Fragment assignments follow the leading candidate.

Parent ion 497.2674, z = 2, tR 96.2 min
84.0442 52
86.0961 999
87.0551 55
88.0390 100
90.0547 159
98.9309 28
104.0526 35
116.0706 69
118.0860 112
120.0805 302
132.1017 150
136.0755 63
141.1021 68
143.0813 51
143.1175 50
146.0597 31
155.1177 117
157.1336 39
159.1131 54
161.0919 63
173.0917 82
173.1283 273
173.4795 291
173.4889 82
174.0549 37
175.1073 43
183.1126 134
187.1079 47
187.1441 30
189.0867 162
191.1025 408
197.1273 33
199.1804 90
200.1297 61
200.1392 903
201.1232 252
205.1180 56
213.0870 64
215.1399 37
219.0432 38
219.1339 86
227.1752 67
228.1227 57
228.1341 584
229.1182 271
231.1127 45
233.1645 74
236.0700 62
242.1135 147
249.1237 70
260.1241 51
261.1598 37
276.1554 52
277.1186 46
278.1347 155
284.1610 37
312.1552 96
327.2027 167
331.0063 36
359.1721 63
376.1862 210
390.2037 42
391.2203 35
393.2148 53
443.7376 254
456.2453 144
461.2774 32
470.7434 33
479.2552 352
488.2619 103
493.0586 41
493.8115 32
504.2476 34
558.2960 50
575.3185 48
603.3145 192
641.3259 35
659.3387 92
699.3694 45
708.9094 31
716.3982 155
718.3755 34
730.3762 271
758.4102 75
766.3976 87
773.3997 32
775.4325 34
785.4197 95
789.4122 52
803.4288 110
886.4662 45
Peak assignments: 90.0547 y1 +A, 191.1025 y2 +T, 278.1347 y3 +S, 391.2203 y4 +L, 766.3976 y7 +VEF, 228.1341 b2 +NI, 327.2027 b3 +V, 456.2453 b4 +E, 603.3145 b5 +F, 716.3982 b6 +L, 803.4288 b7 +S, 173.0917 y2-H2O, 260.1241 y3-H2O, 699.3694 b6-NH3, 785.4197 b7-H2O, 886.4662 b8-H2O, 87.0551 a1, 200.1392 a2, 575.3185 a5, 775.4325 a7, 488.2619 precursor-H2O^2, 161.0919 ST-CO internal, 173.1283 LS-CO internal, 183.1126 LS-H2O internal, 189.0867 ST internal, 201.1232 LS internal, 229.1182 VE internal, 233.1645 FL-CO internal, 249.1237 EF-CO internal, 261.1598 FL internal, 277.1186 EF internal, 376.1862 VEF internal, 390.2037 EFL internal, 84.0442 imm(E-H2O), 86.0961 imm(L/I), 120.0805 imm(F)
Interpretation: NIVEFLSTA
Conf.: secure
Also possible: none close
Modifications: none; Molecular formula: C45H72N10O15; Theoretical neutral mass: 992.5179 Da; Precursor mass error: +2.4 ppm; Explained intensity: 62%; Bonds covered: 7 of 8; Protein match: Methionine synthase reductase (MTRR, Q9UBK8); Position in protein: 471-479; Neutral mass: 992.520 Da

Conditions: Sample species: Homo sapiens. Digestion: none; peptides measured without protease treatment. Mass spectrometer: Orbitrap Fusion. Fragmentation method: HCD.